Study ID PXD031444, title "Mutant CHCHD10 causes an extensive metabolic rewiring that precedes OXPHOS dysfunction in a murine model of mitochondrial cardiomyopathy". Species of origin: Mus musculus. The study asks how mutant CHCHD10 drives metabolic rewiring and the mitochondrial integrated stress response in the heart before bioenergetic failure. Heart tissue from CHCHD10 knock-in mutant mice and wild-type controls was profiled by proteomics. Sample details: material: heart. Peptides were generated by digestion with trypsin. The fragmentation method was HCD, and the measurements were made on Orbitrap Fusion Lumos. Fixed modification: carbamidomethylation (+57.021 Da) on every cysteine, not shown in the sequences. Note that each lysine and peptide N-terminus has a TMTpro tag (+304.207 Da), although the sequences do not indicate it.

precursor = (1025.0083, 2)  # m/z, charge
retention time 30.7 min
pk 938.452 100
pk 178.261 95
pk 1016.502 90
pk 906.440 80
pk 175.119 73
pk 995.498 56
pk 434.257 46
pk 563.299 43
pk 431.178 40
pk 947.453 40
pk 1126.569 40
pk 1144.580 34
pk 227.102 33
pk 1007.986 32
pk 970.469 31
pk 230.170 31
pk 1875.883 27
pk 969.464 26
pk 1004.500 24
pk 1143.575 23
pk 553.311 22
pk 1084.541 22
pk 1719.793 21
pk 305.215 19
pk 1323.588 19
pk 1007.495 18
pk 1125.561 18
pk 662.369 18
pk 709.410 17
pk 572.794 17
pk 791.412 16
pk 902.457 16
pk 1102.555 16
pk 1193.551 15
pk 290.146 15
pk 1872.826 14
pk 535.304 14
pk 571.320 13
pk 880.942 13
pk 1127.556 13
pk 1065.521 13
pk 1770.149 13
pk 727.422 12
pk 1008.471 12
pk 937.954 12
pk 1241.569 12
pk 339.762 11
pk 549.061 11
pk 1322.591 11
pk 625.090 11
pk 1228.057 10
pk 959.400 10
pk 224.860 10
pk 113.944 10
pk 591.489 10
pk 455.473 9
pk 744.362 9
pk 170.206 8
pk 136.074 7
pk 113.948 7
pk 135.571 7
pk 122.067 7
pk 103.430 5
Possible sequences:
- EEVEDASEEAPLRDR, 99%
Modifications: only the fixed ones; Formula: C78[13C]7H138N22[15N]2O34; Calculated mass: 2047.9983 Da; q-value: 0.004; Organism: Mus musculus; Observed mass: 2048.002 Da; Peptide ends: one end was not made by the enzyme; Stretches of unproven order: A6-E8, A10-R13
Identified fragments: 175.119 = y1, 290.146 = y2, 305.215 = intact tag, 434.257 = b1, 535.304 = a2, 563.299 = b2, 662.369 = b3, 709.410 = y6-H2O, 727.422 = y6, 791.412 = b4, 906.440 = b5, 937.954 = b14 2+, 1016.502 = prec-NH3 2+, 1125.561 = y10-H2O, 1143.575 = y10, 1193.551 = b8, 1241.569 = y11-NH3, 1322.591 = b9